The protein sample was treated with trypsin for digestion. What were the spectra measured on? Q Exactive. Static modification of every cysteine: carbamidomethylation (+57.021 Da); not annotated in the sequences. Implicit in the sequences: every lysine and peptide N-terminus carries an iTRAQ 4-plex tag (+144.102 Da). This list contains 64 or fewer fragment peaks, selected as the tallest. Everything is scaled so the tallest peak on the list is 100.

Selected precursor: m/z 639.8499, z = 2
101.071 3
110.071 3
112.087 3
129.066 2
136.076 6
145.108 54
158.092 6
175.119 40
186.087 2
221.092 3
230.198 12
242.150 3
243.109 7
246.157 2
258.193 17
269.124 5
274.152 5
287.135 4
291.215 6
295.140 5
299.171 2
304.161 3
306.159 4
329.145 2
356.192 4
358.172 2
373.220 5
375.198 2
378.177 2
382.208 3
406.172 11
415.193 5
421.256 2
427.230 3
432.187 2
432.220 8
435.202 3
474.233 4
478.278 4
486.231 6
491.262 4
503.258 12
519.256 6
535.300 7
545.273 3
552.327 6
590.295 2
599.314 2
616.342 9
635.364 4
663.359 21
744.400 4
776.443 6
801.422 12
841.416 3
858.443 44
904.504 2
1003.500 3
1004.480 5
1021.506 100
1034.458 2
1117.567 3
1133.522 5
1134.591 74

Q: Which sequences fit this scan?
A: IYGGQIAGAER
Probability: 0.99
Alternatives: none close

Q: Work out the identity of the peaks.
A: {"175.119": "y(1)", "304.161": "y(2)", "375.198": "y(3)", "432.220": "y(4)", "503.258": "y(5)", "616.342": "y(6)", "744.400": "y(7)", "801.422": "y(8)", "858.443": "y(9)", "1021.506": "y(10)", "258.193": "b(1)", "421.256": "b(2)", "478.278": "b(3)", "535.300": "b(4)", "663.359": "b(5)", "776.443": "b(6)", "904.504": "b(8)", "158.092": "y(1)-NH3", "287.135": "y(2)-NH3", "358.172": "y(3)-NH3", "415.193": "y(4)-NH3", "486.231": "y(5)-NH3", "599.314": "y(6)-NH3", "841.416": "y(9)-NH3", "1003.500": "y(10)-H2O", "1004.480": "y(10)-NH3", "230.198": "a(1)", "635.364": "a(5)", "129.066": "internal-AG", "186.087": "internal-GQ", "221.092": "internal-YG", "242.150": "internal-QI", "243.109": "internal-GGQ", "299.171": "internal-GQI", "329.145": "internal-AGAE", "356.192": "internal-GGQI", "406.172": "internal-YGGQ", "101.071": "immonium Q", "112.087": "immonium R-NH3", "136.076": "immonium Y", "145.108": "tag ion"}

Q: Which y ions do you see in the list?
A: y1, y2, y3, y4, y5, y6, y7, y8, y9 and y10.

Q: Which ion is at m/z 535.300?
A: Peak at m/z 535.300, assigned b(4): the first 4 residues (IYGG), charge 1+.

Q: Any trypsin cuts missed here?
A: None were missed.

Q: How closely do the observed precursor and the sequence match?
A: A theoretical m/z of 639.8498 puts the error at +0.2 ppm.